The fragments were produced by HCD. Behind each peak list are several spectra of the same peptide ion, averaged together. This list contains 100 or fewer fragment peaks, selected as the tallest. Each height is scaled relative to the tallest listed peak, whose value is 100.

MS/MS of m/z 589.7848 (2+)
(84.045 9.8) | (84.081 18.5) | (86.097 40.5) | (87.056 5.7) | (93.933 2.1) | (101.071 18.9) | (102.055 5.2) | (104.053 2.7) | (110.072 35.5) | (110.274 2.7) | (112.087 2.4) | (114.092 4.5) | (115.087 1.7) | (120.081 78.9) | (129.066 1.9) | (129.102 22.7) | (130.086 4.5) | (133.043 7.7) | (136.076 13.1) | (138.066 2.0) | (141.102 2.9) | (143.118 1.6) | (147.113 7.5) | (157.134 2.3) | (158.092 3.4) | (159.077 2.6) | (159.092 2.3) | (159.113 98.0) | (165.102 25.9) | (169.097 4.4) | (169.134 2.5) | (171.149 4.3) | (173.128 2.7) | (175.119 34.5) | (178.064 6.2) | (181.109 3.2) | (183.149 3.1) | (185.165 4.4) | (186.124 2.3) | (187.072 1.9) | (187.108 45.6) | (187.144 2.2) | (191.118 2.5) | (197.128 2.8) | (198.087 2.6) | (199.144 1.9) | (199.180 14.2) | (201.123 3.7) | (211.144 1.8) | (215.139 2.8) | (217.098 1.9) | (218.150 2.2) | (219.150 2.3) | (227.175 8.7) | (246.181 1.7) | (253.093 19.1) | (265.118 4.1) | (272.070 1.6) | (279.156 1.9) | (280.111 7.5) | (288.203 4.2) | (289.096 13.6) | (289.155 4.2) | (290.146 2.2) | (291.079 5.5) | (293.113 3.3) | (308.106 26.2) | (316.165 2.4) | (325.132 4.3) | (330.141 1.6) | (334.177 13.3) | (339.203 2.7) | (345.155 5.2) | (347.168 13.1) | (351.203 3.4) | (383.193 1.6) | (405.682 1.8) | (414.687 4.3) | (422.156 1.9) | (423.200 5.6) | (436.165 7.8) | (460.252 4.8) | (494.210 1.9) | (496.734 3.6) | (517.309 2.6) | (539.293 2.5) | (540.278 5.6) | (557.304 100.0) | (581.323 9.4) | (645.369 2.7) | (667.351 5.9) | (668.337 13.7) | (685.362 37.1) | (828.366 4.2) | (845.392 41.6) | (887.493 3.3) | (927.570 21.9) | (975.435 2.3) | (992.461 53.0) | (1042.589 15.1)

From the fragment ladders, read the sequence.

The precursor m/z of 589.7848 at charge 2+ translates to a neutral mass of 1177.555 Da.

y ions read from the C-terminal end; the starting point is water plus a proton (19.018):
y1 175.119: +156.101 = R
y2 290.146: +115.027 = D
y3 347.168: +57.022 = G
y4 460.252: +113.084 = L/I
y5 557.304: +97.052 = P
y6 685.362: +128.058 = Q
y(n) 845.392: +160.030 = maybe C + G; order not shown
y(n) 992.461: +147.069 = F
Gap from the last y ion to MH+: 186.10 = maybe S + V; order not shown

b series | from N-terminus | start H+ (1.007):
b2 187.108: +186.101 = maybe S + V; order not shown
b3 334.177: +147.069 = F
b(n) 494.210: +160.033 = maybe C + G; order not shown

Together the steps give <186.101>F<160.033>QPLGDR, with each open stretch written as its mass. Each L may be isoleucine.

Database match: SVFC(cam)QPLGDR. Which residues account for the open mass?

The gap of 186.101 is SV, calculated 186.100.
The gap of 160.033 is C(cam), calculated 160.031.
The peptide's calculated mass is 1177.555 Da.

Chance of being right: 99%
Assigned peaks:
557.304 → y5
159.113 → a2
120.081 → immonium F
992.461 → y8
187.108 → b2
845.392 → y7
86.097 → immonium L/I
685.362 → y6
175.119 → y1
308.106 → int(FC(cam))
101.071 → immonium Q
668.337 → y6-NH3
289.096 → int(C(cam)Q)
334.177 → b3
347.168 → y3
84.045 → immonium Q-NH3
436.165 → int(FC(cam)Q)
133.043 → immonium C(cam)
280.111 → int(FC(cam)-CO)
667.351 → y6-H2O
540.278 → y5-NH3
423.200 → y7++
460.252 → y4
169.097 → b2-H2O
414.687 → y7-NH3++
828.366 → y7-NH3
496.734 → y8++
158.092 → y1-NH3
183.149 → int(PL-CO)
339.203 → int(QPL)
539.293 → y5-H2O
316.165 → b3-H2O
112.087 → immonium R-NH3
975.435 → y8-NH3
290.146 → y2
279.156 → y5++
494.210 → b4
211.144 → int(PL)
330.141 → y3-NH3
383.193 → int(PLGD)